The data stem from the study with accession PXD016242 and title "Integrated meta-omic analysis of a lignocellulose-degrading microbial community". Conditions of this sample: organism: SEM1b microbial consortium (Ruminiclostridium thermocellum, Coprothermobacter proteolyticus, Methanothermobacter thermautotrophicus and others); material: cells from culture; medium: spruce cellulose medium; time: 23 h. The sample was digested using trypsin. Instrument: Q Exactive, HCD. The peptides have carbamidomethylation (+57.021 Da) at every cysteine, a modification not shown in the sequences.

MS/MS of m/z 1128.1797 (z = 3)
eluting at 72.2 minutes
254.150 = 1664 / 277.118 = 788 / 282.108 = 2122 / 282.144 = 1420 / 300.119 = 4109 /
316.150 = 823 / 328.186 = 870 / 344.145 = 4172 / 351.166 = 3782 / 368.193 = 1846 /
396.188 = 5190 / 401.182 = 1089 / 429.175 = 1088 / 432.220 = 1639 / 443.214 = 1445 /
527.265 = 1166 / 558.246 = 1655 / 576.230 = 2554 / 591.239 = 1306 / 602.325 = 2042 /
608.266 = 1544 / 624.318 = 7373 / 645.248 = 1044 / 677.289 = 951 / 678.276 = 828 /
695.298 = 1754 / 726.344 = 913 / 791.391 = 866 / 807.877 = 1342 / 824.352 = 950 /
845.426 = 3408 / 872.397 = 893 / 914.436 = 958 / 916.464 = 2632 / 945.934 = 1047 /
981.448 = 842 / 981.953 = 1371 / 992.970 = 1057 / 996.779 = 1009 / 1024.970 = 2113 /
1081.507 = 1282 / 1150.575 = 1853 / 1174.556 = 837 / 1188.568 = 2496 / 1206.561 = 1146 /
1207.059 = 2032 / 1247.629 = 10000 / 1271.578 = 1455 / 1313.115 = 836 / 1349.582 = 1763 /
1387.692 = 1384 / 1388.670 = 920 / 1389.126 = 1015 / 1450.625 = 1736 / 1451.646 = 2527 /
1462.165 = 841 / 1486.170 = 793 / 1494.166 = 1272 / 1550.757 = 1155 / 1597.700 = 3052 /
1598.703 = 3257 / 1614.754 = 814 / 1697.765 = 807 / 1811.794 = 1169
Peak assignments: [(1247.629, "y12"), (624.318, "y12^2+"), (396.188, "b4"), (300.119, "PDS internal"), (845.426, "y8"), (916.464, "y9"), (576.230, "PDSFE internal"), (282.108, "PDS-H2O internal"), (1024.970, "y19^2+"), (602.325, "y6"), (1207.059, "y22^2+ M+1"), (1150.575, "y11"), (368.193, "a4"), (695.298, "b7"), (254.150, "a3"), (432.220, "y4"), (608.266, "b6"), (282.144, "b3"), (1387.692, "y14-CH4SO"), (981.953, "y18^2+ M+1"), (807.877, "y15^2+"), (591.239, "b6-NH3"), (1081.507, "y20^2+"), (1494.166, "y27^2+"), (527.265, "y10^2+"), (1550.757, "y15-CH4SO"), (1206.561, "y22^2+"), (992.970, "y19-CH4SO^2+"), (945.934, "y17^2+"), (677.289, "b7-H2O"), (824.352, "b8-H2O"), (726.344, "y14^2+"), (872.397, "y16^2+"), (981.448, "y18^2+"), (1462.165, "y27-CH4SO^2+"), (1174.556, "y22-CH4SO^2+"), (678.276, "b7-NH3"), (1614.754, "y15"), (277.118, "FE internal")]
Possible peptides: {"[-17.0265]-QGLNPDSFESYLSAFEYGM[+15.9949]PPHAGWGLGAER": 0.99}
Elemental formula: C153H212N38O48S | Calculated mass: 3381.5037 Da | Protein: Aspartate--tRNA(Asp/Asn) ligase (aspS, O26328) | Measured neutral mass: 3381.517 Da